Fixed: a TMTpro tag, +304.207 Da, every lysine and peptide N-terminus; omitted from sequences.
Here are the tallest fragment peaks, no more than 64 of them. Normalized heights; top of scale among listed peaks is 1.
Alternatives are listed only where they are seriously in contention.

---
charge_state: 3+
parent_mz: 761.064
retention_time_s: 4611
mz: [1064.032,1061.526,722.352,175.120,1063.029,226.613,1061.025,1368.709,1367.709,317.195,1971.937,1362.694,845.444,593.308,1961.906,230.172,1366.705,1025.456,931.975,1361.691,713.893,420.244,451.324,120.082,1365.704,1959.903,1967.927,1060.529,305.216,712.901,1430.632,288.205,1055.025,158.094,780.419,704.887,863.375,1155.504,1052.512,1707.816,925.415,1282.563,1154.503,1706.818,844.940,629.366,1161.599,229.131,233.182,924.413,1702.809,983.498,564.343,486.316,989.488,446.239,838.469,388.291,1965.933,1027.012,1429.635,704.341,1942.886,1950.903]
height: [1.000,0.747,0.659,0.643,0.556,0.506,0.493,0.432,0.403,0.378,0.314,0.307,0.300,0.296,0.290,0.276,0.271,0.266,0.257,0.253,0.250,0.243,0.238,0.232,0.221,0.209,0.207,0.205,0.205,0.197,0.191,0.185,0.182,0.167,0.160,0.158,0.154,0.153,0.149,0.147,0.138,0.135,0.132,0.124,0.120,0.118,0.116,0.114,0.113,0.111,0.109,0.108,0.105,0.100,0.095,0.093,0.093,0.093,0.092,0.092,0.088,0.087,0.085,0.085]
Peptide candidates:
1) DKFQETSDEFEAAR (firm)
Molecular formula: C87[13C]14H155N21[15N]4O34
Backbone bonds with an ion: 11 of 13
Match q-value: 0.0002
Species: Mus musculus
Stretches of unproven order: S7-D8
Matched peaks: 120.082 [imm(F)]; 158.094 [y1-NH3]; 175.120 [y1]; 229.131 [y2-NH3]; 305.216 [tag ion]; 317.195 [y3]; 420.244 [b1]; 446.239 [y4]; 564.343 [b4++]; 593.308 [y5]; 704.341 [y6-H2O]; 713.893 [b7-H2O++]; 722.352 [y6]; 780.419 [b8++]; 844.940 [b9++]; 924.413 [y8]; 1025.456 [y9]; 1154.503 [y10]; 1155.504 [y10 M+1]; 1282.563 [y11]; 1429.635 [y12]

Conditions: Species: Mus musculus. Neocortex tissue fractions run on short gels, in-gel trypsin digestion, TMT 18-plex labelling, pooling, basic pH reverse phase fractionation, nano C18 LC-MS/MS (90 min gradient) in data-dependent HCD mode on an Orbitrap. Conditions of this sample: run type: fraction series; material: neocortex; fraction: basic pH fraction 54. The digest was prepared with trypsin. Spectra were acquired by HCD fragmentation; the instrument was Orbitrap Exploris 480.